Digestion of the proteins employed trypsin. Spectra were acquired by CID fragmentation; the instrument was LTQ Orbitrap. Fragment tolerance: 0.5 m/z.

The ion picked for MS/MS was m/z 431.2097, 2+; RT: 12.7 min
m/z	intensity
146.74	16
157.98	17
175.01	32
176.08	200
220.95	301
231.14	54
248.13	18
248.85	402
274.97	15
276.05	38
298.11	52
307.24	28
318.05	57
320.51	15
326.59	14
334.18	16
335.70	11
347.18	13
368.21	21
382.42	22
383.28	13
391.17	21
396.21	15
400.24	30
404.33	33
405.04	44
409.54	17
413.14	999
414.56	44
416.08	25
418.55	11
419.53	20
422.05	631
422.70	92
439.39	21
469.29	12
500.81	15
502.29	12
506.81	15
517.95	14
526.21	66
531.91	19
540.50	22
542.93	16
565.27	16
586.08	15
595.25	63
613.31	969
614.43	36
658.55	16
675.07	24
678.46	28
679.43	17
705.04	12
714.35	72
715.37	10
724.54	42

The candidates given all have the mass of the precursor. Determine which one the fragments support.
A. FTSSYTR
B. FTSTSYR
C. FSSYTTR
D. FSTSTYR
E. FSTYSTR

The answer is A, FTSSYTR. Per candidate, the matched b and y ions number 11 for A, 7 for B, 5 for C, 6 for D and 6 for E.

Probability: 0.99
Peaks accounted for: y1 = 175.01, a2 = 220.95, b2-H2O = 231.14, b2 = 248.85, y2 = 276.05, y5++ = 307.24, b3-H2O = 318.05, b4-H2O = 405.04, parent-H2O++ = 422.05, y4 = 526.21, y5-H2O = 595.25, y5 = 613.31, y5 13C = 614.43, y6 = 714.35, y6 13C = 715.37